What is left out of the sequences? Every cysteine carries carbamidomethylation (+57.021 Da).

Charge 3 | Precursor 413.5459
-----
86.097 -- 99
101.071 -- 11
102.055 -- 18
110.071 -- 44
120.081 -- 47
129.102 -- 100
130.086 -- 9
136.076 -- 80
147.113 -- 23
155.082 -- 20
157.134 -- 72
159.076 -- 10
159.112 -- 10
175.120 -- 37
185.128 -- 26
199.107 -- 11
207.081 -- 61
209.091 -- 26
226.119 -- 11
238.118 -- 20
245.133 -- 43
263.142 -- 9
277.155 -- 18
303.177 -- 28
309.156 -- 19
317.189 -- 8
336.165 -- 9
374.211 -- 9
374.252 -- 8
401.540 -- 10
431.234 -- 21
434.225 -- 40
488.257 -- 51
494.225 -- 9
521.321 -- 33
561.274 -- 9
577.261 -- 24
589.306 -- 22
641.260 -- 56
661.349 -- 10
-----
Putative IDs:
* QPGAPGAATGGAGAR - 0.99
Modified residues: none
Elemental formula: C50H83N19O18
Monoisotopic mass: 1237.6163 Da
Precursor error: -0.4 ppm
Explained intensity: 24%
Peak identities: y1+ (175.120), y3+ (303.177), y4+ (374.211), y5+ (431.234), y6+ (488.257), y7+ (589.306), b2+ (226.119), y11-H2O++ (434.225), b2-NH3+ (209.091), b4-H2O+ (336.165), b7-H2O+ (561.274), a1+ (101.071)

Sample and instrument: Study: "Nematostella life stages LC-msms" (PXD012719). Organism(s): Nematostella vectensis. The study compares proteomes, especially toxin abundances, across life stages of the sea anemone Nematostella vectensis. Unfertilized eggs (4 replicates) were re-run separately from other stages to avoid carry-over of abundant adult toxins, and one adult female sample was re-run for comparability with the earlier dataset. The peptides come from proteins digested with trypsin. Instrument for these spectra: Q Exactive. These are deconvoluted peaks, so an ion of higher charge, the precursor included, can appear at its 1+ m/z.